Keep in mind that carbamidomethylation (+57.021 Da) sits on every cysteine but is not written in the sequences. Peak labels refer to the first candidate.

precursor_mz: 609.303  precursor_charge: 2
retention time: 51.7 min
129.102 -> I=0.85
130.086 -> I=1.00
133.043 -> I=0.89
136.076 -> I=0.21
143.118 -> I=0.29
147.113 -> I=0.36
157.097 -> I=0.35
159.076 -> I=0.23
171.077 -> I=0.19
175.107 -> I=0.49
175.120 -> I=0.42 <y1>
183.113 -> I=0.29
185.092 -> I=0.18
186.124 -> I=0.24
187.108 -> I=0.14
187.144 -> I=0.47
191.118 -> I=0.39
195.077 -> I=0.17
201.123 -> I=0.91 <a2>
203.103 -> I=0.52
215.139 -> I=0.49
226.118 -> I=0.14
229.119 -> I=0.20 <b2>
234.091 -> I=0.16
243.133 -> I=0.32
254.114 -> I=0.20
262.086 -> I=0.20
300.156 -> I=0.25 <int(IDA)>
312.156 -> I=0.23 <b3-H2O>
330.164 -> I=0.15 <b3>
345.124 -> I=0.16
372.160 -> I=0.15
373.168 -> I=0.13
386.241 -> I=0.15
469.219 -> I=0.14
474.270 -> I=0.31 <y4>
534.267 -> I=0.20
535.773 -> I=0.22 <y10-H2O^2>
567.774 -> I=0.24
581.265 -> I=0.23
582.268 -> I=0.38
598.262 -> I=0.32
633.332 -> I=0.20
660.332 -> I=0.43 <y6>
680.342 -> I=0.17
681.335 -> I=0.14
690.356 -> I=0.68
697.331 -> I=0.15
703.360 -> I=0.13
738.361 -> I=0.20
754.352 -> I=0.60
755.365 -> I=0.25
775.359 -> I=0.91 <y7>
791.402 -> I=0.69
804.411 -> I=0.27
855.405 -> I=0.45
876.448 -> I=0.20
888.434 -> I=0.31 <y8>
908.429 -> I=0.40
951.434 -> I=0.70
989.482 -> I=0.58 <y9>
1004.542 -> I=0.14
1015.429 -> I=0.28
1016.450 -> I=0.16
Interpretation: EVTIDADEGIR, probability 0.99
PTMs: none
Intensity explained: 23%
Backbone bonds with an ion: 6 of 10
Protein match: Acetyl-CoA acetyltransferase / thiolase (atoB, Q1LM94)
Taxon: Cupriavidus metallidurans
Probable second peptide in the scan: TTCTGVEM[Oxidation]FR/2 at m/z 609.27, with b2 (203.103), y4 (598.262), y5 (697.331), y6 (754.352), y7 (855.405), y8 (1015.429)

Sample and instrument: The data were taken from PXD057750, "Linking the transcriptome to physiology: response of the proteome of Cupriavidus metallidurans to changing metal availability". Organism of origin: Cupriavidus metallidurans CH34. Recorded for this sample: medium: Tris-buffered mineral salt medium with sodium gluconate. The sample was digested using trypsin. Recorded with HCD fragmentation (instrument: Orbitrap Exploris 480).